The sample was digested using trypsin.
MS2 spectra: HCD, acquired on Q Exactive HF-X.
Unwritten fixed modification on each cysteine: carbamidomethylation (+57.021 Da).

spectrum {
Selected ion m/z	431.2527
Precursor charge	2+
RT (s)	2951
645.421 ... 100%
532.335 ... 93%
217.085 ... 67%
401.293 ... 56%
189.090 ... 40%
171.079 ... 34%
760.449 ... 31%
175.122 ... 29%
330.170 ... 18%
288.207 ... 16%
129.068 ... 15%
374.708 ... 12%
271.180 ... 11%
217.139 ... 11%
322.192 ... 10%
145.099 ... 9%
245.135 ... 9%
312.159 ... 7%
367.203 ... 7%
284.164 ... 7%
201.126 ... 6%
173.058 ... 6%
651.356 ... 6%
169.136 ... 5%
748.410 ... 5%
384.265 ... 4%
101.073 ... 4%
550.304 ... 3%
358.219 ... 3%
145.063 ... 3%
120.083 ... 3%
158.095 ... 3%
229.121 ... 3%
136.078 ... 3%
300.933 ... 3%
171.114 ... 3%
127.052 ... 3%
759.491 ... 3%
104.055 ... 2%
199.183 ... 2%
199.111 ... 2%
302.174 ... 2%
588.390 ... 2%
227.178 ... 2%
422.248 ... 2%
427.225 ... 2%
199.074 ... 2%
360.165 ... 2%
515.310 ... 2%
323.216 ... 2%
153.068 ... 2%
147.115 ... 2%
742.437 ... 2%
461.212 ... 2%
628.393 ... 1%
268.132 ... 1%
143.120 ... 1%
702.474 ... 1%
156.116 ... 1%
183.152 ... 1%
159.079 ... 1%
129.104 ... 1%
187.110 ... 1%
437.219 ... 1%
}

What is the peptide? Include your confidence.
TDLMILR
Reliability: almost certain

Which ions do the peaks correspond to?
104.055 = imm M, 158.095 = y1-NH3, 175.122 = y1, 189.090 = a2, 199.074 = b2-H2O, 199.183 = internal IL-CO, 201.126 = internal DL-CO, 217.085 = b2, 217.139 = internal LM-CO, 227.178 = internal IL, 229.121 = internal DL, 245.135 = internal LM, 271.180 = y2-NH3, 288.207 = y2, 302.174 = a3, 312.159 = b3-H2O, 323.216 = y5 2+, 330.170 = b3, 358.219 = internal LMI, 360.165 = internal DLM, 384.265 = y3-NH3, 401.293 = y3, 422.248 = prec-H2O 2+, 461.212 = b4, 515.310 = y4-NH3, 532.335 = y4, 628.393 = y5-NH3, 645.421 = y5, 742.437 = y6-H2O, 760.449 = y6
Likely interfering peptide: IPTLDFR [z=2] - 322.192 = y2, 437.219 = y3, 550.304 = y4, 651.356 = y5, 748.410 = y6